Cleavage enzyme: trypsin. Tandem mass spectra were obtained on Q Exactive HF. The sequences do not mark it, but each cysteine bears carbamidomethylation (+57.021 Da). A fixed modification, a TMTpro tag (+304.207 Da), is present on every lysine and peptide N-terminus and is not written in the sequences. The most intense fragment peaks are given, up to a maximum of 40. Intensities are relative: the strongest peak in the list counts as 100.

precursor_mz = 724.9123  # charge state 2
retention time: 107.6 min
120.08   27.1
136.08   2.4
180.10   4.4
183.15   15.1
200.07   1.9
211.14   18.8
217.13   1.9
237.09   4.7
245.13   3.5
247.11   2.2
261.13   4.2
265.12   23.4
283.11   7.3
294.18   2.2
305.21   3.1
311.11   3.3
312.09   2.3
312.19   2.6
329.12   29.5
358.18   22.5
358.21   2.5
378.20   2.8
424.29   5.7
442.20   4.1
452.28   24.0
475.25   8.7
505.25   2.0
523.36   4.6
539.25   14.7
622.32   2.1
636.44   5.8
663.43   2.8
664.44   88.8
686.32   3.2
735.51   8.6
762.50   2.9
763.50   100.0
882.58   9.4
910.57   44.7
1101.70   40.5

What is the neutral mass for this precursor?
Evaluating 2 × (m/z − 1.00728) gives 1447.810 Da.

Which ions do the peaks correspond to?
120.08 immonium F, 136.08 immonium Y, 183.15 int PL-28, 211.14 int PL, 217.13 int FP-28, 245.13 int FP, 261.13 int LM[Oxidation], 265.12 y2-64, 305.21 cleaved tag, 311.11 y2-18, 329.12 y2, 358.18 int PLM[Oxidation], 358.21 int FPL, 378.20 y3-64, 424.29 a1, 442.20 y3, 452.28 b1, 475.25 y4-64, 505.25 int FPLM[Oxidation], 523.36 a2, 539.25 y4, 622.32 y5-64, 636.44 a3, 664.44 b3, 686.32 y5, 735.51 a4, 763.50 b4, 882.58 a5, 910.57 b5

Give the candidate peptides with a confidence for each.
FVLVFPLM[Oxidation]Y (prob. 99%)

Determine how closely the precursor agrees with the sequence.
Theoretical m/z 724.9128; mass error -0.6 ppm.